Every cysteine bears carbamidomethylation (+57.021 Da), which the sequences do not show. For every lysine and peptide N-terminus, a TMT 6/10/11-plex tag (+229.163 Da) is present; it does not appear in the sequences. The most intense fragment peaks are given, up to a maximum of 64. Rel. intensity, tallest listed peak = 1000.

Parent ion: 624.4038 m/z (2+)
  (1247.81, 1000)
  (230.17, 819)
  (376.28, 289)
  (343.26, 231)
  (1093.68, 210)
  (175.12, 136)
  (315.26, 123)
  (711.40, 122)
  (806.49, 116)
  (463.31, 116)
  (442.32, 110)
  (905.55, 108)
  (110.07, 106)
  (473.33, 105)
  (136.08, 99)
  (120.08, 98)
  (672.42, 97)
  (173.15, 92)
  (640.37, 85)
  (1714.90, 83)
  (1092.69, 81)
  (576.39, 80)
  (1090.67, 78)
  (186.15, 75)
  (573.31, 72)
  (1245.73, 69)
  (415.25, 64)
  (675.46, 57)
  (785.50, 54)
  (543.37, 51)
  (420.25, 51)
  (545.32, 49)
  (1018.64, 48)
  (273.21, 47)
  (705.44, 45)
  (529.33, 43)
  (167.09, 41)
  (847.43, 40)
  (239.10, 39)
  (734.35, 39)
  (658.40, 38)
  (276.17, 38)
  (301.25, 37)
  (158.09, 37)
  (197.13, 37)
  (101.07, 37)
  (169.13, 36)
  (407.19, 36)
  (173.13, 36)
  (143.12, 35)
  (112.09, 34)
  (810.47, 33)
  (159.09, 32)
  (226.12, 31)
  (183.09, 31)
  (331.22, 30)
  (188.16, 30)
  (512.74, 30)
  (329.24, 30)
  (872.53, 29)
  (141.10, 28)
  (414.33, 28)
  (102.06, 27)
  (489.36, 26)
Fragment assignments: 1247.81 (prec); 230.17 (cleaved tag); 376.28 (y1); 343.26 (b1); 315.26 (a1); 806.49 (y5); 463.31 (y2); 442.32 (b2); 905.55 (y6); 672.42 (b4); 576.39 (y3); 785.50 (b5); 543.37 (b3); 705.44 (y4); 872.53 (b6); 414.33 (a2); 102.06 (E immonium)
Sequences that fit: {"LVTELSK": "confident, 99%"}
Calculated mass: 1246.7902 Da; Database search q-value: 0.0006; From protein: UvrABC system protein A (uvrA2, Q0K0W6); Residues: 1831-1837; Organism: Cupriavidus necator; Neutral mass: 1246.793 Da; Residues the ladder does not order: none

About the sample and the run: Sample: Cupriavidus necator H16. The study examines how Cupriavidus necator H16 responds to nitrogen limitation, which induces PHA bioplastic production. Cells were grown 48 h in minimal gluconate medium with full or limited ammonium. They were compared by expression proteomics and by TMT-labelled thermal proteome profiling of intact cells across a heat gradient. Sample details: strain: H16; material: cells. The sample was digested using trypsin. The experiment used Q Exactive as its mass spectrometer. Fragments with a clear isotope pattern were recalculated as singly charged ions.